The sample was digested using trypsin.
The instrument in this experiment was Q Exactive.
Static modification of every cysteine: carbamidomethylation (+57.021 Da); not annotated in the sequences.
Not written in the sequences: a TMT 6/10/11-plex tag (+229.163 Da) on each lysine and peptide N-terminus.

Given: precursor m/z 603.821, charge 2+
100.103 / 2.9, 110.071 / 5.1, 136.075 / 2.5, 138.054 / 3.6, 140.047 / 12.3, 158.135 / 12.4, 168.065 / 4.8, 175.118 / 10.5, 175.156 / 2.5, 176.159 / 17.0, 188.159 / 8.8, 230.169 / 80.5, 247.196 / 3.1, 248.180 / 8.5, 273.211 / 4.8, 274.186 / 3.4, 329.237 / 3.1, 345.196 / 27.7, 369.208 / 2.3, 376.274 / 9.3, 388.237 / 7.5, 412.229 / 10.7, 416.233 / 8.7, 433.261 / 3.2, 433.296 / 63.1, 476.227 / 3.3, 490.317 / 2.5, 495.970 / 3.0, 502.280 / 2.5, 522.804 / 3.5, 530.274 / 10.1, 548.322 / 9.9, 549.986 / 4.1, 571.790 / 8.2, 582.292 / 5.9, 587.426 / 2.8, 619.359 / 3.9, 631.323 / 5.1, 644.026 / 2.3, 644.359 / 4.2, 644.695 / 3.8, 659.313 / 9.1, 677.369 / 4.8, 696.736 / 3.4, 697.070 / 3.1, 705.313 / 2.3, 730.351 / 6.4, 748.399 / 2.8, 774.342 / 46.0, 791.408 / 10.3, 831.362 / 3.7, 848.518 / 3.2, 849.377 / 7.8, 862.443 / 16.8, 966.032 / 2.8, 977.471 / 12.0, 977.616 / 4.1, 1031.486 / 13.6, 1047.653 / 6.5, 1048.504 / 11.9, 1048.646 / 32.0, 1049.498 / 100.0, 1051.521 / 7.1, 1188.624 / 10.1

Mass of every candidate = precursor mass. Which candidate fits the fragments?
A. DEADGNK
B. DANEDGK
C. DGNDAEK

Choose B, DANEDGK. Counting the matched b and y ions gives 5 for A, 12 for B and 4 for C.

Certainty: 0.99
Peak annotations: 230.169 [cleaved tag], 345.196 [b1], 376.274 [y1], 388.237 [a2], 416.233 [b2], 433.296 [y2], 502.280 [a3], 530.274 [b3], 548.322 [y3], 631.323 [a4], 659.313 [b4], 677.369 [y4], 774.342 [b5], 791.408 [y5], 831.362 [b6], 862.443 [y6]